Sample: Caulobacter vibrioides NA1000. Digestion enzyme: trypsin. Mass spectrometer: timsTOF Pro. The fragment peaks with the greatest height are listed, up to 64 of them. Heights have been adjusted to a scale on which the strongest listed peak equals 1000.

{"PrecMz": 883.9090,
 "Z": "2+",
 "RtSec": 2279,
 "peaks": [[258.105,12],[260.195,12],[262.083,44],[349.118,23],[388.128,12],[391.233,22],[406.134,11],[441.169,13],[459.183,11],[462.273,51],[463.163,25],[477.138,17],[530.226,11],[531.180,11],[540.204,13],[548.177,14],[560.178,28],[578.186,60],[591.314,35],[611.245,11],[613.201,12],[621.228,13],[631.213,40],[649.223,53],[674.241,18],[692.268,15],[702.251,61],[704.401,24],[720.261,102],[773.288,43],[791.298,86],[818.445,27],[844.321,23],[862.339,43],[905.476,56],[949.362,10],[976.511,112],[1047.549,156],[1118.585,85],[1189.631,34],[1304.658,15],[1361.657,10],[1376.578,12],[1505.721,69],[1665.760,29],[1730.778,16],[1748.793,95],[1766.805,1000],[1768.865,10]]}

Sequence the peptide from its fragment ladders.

Given a precursor m/z of 883.9090 and a charge of 2+, the neutral mass equals 1765.803 Da.

y series | from C-terminus | start H2O + H+ (19.018):
y2 260.195: +241.177 = a gap, perhaps K + L/I
y3 391.233: +131.038 = M
y4 462.273: +71.040 = A
y5 591.314: +129.041 = E
y6 704.401: +113.087 = L/I
y7 818.445: +114.044 = N
y8 905.476: +87.031 = S
y9 976.511: +71.035 = A
y10 1047.549: +71.038 = A
y11 1118.585: +71.036 = A
y12 1189.631: +71.046 = A
y13 1304.658: +115.027 = D
y 1505.721: +201.063 = a gap, perhaps N + S
y 1665.760: +160.039 = C(+57.02)
Between the last y ion and the whole peptide (MH+): 101.05 = T

b ions read from the N-terminal end; the starting point is a proton (1.007):
b2 262.083: +261.076 = a gap, perhaps C(+57.02) + T, or M(+15.99) + N
b3 349.118: +87.035 = S
b4 406.134: +57.016 = G
b5 463.163: +57.029 = G
b6 578.186: +115.023 = D
b7 649.223: +71.037 = A
b8 720.261: +71.038 = A
b9 791.298: +71.037 = A
b10 862.339: +71.041 = A
b11 949.362: +87.023 = S
b 1376.578: +427.216 = a gap, left open
Interval from the last b ion to the full peptide (MH+ less H2O): 372.22 = a gap, left open

Reading, N- to C-terminus: TC(cam)SGGDAAAASNLEAM<241.177> (unresolved stretches are given as masses). Leu and Ile weigh the same, so both are written L.

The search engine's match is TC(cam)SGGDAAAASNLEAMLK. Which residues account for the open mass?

241.177 Da is LK, whose residues add up to 241.179.
Total: 1765.797 Da calculated, 1765.803 Da from the precursor.

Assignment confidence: 99%
Matched peaks:
260.195 → y2+
262.083 → b2+
349.118 → b3+
388.128 → b4-H2O+
391.233 → y3+
406.134 → b4+
462.273 → y4+
463.163 → b5+
560.178 → b6-H2O+
578.186 → b6+
591.314 → y5+
621.228 → a7+
631.213 → b7-H2O+
649.223 → b7+
692.268 → a8+
702.251 → b8-H2O+
704.401 → y6+
720.261 → b8+
773.288 → b9-H2O+
791.298 → b9+
818.445 → y7+
844.321 → b10-H2O+
862.339 → b10+
905.476 → y8+
949.362 → b11+
976.511 → y9+
1047.549 → y10+
1118.585 → y11+
1189.631 → y12+
1304.658 → y13+
1361.657 → y14+
1376.578 → b15+
1505.721 → y16+
1665.760 → y17+
1766.805 → prec+